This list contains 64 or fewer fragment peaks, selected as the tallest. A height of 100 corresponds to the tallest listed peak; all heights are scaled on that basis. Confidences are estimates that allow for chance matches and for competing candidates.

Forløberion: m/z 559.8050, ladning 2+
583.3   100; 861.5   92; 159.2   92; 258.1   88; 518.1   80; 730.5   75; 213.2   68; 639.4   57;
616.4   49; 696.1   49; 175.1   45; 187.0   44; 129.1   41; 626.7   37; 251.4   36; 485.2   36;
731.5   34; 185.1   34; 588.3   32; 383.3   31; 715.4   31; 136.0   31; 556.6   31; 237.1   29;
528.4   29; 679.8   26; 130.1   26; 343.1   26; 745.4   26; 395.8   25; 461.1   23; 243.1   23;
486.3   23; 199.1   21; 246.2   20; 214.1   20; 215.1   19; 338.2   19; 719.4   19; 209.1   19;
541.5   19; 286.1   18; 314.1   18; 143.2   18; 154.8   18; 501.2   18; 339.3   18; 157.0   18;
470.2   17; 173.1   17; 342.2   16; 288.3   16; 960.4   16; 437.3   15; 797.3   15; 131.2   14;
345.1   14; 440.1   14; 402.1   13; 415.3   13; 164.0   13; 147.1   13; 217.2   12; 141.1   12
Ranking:
1. TGVMFSLHVK: 99%
Mods: none
Formula: C51H83N13O13S
Share of listed intensity explained: 31%
Bond coverage: 7 of 9
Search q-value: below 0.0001
Protein's organism: Mycolicibacterium smegmatis
Measured neutral mass: 1117.595 Da
Matched peaks:
- 129.1: y1-H2O
- 141.1: b2-H2O
- 147.1: y1
- 159.2: b2
- 246.2: y2
- 258.1: b3
- 383.3: y3
- 583.3: y5
- 730.5: y6
- 731.5: y6 isotope
- 861.5: y7
- 960.4: y8

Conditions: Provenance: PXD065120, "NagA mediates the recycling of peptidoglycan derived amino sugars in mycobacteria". The sample was prepared from Mycolicibacterium smegmatis. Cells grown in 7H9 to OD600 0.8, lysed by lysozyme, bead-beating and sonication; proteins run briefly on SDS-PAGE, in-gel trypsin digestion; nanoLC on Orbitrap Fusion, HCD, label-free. Conditions of this sample: material: whole cells; medium: Middlebrook 7H9; time: mid-exponential phase (OD600 0.8); genotype: nagA deletion mutant. Proteolytic enzyme: trypsin. For these measurements the instrument was Orbitrap Fusion. The fragment scans are low resolution (about ±0.5 m/z).